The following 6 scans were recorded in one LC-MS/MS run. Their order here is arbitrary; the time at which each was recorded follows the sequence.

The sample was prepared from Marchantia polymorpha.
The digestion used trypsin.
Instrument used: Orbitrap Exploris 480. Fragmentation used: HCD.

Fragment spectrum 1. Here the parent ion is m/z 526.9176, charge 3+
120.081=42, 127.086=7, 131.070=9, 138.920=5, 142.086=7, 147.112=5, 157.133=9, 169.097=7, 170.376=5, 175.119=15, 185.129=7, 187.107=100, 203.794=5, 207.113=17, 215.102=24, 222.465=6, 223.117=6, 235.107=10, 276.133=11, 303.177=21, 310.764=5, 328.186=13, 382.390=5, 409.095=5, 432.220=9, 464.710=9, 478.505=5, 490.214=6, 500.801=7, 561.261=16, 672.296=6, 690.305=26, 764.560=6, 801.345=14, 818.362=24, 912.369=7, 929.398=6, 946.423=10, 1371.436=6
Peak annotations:
mz,ion
175.119,y(1)
303.177,y(2)
432.220,y(3)
561.261,y(4)
690.305,y(5)
818.362,y(6)
946.423,y(7)
215.102,b(2)
328.186,b(3)
672.296,y(5)-18
929.398,y(7)-17
464.710,y(7)-18(2+)
187.107,a(2)
157.133,int. LA-28
185.129,int. LA
207.113,int. SF-28
235.107,int. SF
276.133,int. FQ
120.081,immonium F
Suggested sequence: DVLASFQQEEEQR
How sure: 0.99
Retention time: 82.7 min

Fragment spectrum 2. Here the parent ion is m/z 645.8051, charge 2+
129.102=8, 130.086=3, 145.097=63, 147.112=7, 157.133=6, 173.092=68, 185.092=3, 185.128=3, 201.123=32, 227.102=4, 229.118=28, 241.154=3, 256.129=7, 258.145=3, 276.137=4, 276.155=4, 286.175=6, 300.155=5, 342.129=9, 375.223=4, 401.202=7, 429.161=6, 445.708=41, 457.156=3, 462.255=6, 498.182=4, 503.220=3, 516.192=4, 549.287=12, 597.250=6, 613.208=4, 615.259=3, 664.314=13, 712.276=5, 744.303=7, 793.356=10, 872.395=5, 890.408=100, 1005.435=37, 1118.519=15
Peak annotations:
mz,ion
147.112,y(1)
276.155,y(2)
375.223,y(3)
462.255,y(4)
549.287,y(5)
664.314,y(6)
793.356,y(7)
890.408,y(8)
445.708,y(8)(2+)
1005.435,y(9)
503.220,y(9)(2+)
1118.519,y(10)
173.092,b(2)
286.175,b(3)
401.202,b(4)
129.102,y(1)-18
130.086,y(1)-17
258.145,y(2)-18
872.395,y(8)-18
145.097,a(2)
157.133,int. AI-28
185.128,int. AI
201.123,int. ID-28
227.102,int. PE
229.118,int. ID
300.155,int. AID
342.129,int. DPE
429.161,int. PEDS
457.156,int. DPED
516.192,int. PEDSS
615.259,int. PEDSSV
Suggested sequence: TAIDPEDSSVEK
How sure: 0.99
Retention time: 42.3 min

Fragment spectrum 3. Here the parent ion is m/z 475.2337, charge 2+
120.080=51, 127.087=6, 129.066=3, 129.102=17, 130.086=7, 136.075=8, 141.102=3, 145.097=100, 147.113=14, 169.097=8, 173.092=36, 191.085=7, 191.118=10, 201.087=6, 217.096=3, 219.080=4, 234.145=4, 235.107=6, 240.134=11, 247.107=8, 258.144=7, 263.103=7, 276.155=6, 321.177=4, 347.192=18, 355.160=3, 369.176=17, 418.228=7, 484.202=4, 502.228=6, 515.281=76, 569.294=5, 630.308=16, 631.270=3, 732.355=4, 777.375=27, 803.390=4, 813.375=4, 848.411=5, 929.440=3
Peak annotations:
mz,ion
147.113,y(1)
276.155,y(2)
347.192,y(3)
418.228,y(4)
515.281,y(5)
258.144,y(5)(2+)
630.308,y(6)
777.375,y(7)
848.411,y(8)
173.092,b(2)
129.102,y(1)-18
130.086,y(1)-17
145.097,a(2)
141.102,int. PA-28
169.097,int. PA
201.087,int. AE
235.107,int. FD-28
240.134,int. PAA
263.103,int. FD
355.160,int. DPAA
369.176,int. PAAE
120.080,immonium F
Suggested sequence: TAFDPAAEK
How sure: 0.99
Retention time: 40.5 min

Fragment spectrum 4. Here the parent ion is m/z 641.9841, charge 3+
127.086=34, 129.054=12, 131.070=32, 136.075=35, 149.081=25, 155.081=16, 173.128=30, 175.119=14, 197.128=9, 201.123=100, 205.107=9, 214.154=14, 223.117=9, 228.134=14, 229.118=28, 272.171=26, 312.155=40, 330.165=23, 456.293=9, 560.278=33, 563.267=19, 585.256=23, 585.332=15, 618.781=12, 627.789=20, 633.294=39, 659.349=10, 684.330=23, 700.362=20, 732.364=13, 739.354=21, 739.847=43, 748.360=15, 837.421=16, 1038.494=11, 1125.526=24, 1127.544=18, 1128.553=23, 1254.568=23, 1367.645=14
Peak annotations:
mz,ion
175.119,y(1)
272.171,y(2)
456.293,y(4)
585.332,y(5)
700.362,y(6)
837.421,y(7)
1038.494,y(9)
1125.526,y(10)
563.267,y(10)(2+)
1254.568,y(11)
627.789,y(11)(2+)
1367.645,y(12)
684.330,y(12)(2+)
748.360,y(13)(2+)
229.118,b(2)
330.165,b(3)
618.781,y(11)-18(2+)
739.354,y(13)-18(2+)
739.847,y(13)-17(2+)
312.155,b(3)-18
201.123,a(2)
228.134,int. VQ
Suggested sequence: DLTVQIESSNHDEAIPR
How sure: 0.99
Retention time: 68.9 min

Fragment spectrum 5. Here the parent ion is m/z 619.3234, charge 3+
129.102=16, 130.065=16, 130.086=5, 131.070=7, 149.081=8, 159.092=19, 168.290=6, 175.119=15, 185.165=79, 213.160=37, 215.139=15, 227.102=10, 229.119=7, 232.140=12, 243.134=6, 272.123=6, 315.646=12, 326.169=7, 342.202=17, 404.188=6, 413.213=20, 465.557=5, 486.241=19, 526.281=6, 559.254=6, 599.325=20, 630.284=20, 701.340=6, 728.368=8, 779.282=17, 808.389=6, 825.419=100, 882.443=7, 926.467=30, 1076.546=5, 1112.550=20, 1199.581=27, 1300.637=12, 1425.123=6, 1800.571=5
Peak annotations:
mz,ion
175.119,y(1)
486.241,y(4)
599.325,y(5)
728.368,y(6)
825.419,y(7)
413.213,y(7)(2+)
926.467,y(8)
1112.550,y(9)
1199.581,y(10)
1300.637,y(11)
701.340,y(12)(2+)
213.160,b(2)
342.202,b(3)
808.389,y(7)-17
185.165,a(2)
215.139,int. LT
227.102,int. PE
229.119,int. VE
243.134,int. EL
159.092,immonium W
Suggested sequence: LVELTTSWTPELSSHR
How sure: 0.99
Retention time: 84.4 min

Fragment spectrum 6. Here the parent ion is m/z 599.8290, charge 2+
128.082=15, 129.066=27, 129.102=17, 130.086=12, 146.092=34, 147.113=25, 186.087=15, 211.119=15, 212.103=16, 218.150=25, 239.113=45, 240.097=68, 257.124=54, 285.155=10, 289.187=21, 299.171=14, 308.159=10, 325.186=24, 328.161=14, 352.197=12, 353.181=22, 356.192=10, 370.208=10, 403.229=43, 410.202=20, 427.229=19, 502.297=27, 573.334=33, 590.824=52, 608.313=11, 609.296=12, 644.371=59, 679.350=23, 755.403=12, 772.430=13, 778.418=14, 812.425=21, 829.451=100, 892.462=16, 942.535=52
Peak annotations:
mz,ion
147.113,y(1)
218.150,y(2)
289.187,y(3)
403.229,y(4)
502.297,y(5)
573.334,y(6)
644.371,y(7)
772.430,y(8)
829.451,y(9)
942.535,y(10)
257.124,b(2)
370.208,b(3)
427.229,b(4)
129.102,y(1)-18
130.086,y(1)-17
755.403,y(8)-17
812.425,y(9)-17
239.113,b(2)-18
240.097,b(2)-17
352.197,b(3)-18
353.181,b(3)-17
410.202,b(4)-17
608.313,b(6)-18
609.296,b(6)-17
679.350,b(7)-18
778.418,b(8)-18
892.462,b(9)-18
590.824,prec-18(2+)
186.087,int. GQ
285.155,int. AVN
299.171,int. QIG
328.161,int. GQAA
356.192,int. AAVN
Suggested sequence: QQIGQAAVNAAK
How sure: 0.99
Retention time: 37.4 min